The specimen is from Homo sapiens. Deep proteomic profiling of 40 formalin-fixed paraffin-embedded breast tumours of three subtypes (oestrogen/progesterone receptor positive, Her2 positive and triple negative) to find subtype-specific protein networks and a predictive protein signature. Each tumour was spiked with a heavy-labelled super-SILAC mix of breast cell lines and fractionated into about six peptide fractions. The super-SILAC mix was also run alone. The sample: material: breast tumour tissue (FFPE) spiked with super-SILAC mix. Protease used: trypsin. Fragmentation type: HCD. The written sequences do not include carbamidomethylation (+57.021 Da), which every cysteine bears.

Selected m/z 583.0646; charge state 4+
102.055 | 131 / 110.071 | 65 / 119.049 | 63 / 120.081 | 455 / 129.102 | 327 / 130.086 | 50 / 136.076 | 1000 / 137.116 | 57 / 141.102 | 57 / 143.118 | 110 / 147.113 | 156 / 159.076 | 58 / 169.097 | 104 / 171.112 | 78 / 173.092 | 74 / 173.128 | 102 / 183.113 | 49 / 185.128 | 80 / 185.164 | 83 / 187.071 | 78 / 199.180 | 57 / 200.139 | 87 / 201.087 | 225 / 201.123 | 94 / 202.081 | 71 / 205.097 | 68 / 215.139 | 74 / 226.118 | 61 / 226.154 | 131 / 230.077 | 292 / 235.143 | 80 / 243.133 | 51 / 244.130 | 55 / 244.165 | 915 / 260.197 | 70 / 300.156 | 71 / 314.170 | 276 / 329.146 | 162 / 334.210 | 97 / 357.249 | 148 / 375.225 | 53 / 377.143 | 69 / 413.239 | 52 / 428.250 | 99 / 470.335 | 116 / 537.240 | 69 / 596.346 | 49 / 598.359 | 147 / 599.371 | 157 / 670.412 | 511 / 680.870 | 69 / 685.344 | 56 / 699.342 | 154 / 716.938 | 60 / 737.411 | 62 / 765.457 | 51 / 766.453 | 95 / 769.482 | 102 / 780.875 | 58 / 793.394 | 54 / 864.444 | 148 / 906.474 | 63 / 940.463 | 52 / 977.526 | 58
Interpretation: NDVAHKQLSAFGEYVAEILPK
Confidence: near certain, 99%
Elemental formula: C106H165N27O32; Share of listed intensity explained: 77%; Bond coverage: 13 of 20; Stretches of unproven order: N1-D2, A4-H5, K6-Q7, S9-E13
Identified fragments: 102.055 = imm E, 110.071 = imm H, 120.081 = imm F, 129.102 = y1-18, 130.086 = y1-17, 136.076 = imm Y, 143.118 = internal-VA-28, 147.113 = y1, 159.076 = internal-SA, 171.112 = internal-VA, 173.092 = internal-AE-28, 173.128 = internal-LS-28, 183.113 = internal-LS-18, 187.071 = internal-GE, 201.087 = internal-AE, 201.123 = internal-LS, 202.081 = a2, 205.097 = internal-FG, 215.139 = internal-EI-28, 226.154 = y2-18, 230.077 = b2, 243.133 = internal-EI, 244.165 = y2, 300.156 = internal-VAE, 314.170 = internal-AEI, 329.146 = b3, 357.249 = y3, 413.239 = internal-VAEI, 470.335 = y4, 537.240 = b5, 599.371 = y5, 670.412 = y6, 699.342 = b13^2, 769.482 = y7, 780.875 = b14^2, 793.394 = b7, 906.474 = b8